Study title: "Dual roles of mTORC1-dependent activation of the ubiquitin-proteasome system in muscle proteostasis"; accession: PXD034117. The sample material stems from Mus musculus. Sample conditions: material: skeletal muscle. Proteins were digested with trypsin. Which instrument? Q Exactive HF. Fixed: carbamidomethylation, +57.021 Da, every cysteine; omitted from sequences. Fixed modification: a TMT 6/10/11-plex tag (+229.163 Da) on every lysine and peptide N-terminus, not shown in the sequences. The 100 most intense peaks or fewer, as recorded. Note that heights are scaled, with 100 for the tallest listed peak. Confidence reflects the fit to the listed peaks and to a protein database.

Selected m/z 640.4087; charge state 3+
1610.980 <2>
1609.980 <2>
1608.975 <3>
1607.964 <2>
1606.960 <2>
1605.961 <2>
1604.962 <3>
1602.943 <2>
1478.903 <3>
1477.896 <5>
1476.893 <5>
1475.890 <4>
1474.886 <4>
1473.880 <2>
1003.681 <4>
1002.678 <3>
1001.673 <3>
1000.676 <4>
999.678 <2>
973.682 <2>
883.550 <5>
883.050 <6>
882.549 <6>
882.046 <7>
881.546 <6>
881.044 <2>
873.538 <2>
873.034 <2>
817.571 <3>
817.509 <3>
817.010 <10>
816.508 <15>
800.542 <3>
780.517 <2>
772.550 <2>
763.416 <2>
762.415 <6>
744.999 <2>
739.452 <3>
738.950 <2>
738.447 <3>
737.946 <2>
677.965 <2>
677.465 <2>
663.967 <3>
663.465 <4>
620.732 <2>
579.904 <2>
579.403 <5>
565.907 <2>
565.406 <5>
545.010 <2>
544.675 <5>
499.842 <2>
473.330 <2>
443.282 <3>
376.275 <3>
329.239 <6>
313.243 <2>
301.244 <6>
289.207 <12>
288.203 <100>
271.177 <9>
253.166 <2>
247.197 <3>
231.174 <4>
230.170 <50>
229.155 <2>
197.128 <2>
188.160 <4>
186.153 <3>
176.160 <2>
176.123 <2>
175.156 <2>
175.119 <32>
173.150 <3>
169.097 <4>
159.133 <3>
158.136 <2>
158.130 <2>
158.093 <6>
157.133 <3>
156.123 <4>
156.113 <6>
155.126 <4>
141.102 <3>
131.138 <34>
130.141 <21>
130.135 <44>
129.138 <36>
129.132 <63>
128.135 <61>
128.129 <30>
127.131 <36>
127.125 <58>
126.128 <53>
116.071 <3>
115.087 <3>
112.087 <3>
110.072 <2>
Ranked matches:
1. VNKKPVYDLR 99%
Monoisotopic mass: 1918.1973 Da
Intensity explained: 78%
From protein: Titin (Ttn, A2ASS6)
Residues: 27821-27830
Organism: Mus musculus
Ion assignments:
175.119,y1
288.203,y2
762.415,y6
329.239,b1
443.282,b2
800.542,b3
579.403,b4 2+
677.465,b6 2+
816.508,b8 2+
158.093,y1-NH3
271.177,y2-NH3
301.244,a1
772.550,a3
197.128,internal PV
112.087,imm R-NH3
230.170,tag ion
126.128,reporter
127.125,reporter
127.131,reporter
128.129,reporter
128.135,reporter
129.132,reporter
129.138,reporter
130.135,reporter
130.141,reporter
131.138,reporter
176.123,y1 M+1
231.174,tag ion M+1
289.207,y2 M+1
579.904,b4 2+ M+1
677.965,b6 2+ M+1
763.416,y6 M+1
817.010,b8 2+ M+1
817.509,b8 2+ M+2